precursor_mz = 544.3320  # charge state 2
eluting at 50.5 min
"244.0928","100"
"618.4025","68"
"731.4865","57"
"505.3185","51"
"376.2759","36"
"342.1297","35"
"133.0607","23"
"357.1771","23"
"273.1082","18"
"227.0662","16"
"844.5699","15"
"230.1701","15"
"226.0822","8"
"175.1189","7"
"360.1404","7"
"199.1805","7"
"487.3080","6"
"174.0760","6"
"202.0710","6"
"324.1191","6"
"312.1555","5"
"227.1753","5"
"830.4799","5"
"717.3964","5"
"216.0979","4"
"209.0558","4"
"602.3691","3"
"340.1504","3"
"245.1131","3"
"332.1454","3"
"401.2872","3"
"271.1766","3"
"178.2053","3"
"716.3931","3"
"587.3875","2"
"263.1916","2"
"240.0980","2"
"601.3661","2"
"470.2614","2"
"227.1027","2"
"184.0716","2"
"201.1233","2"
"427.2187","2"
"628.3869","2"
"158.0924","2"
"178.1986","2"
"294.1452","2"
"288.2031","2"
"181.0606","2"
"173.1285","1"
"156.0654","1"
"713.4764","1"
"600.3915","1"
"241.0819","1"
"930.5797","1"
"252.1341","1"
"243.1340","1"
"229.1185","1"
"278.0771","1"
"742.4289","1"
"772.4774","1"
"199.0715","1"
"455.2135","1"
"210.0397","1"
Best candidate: DQLLLEK(+229.16) - 80%; DQILLEK(+229.16) - 20%
The sequence fits with Ile and with Leu.
Measured neutral mass: 1086.649 Da
Peak identities (first sequence): {"b2": 244.0928, "y3": 618.4025, "y4": 731.4865, "y2": 505.3185, "y1": 376.2759, "b3": 357.1771, "b2-NH3": 227.0662, "y5": 844.5699, "whole tag": 230.1701, "b2-H2O": 226.0822, "internal-LL-CO": 199.1805, "y2-H2O": 487.3080, "internal-LL": 227.1753, "a2": 216.0979, "b3-NH3": 340.1504, "b4": 470.2614, "y4-H2O": 713.4764, "y3-H2O": 600.3915, "internal-LE": 243.1340}

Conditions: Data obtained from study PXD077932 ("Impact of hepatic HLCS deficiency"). Sample species: Mus musculus. Proteolytic enzyme: trypsin. Setup: Orbitrap Fusion Lumos, HCD.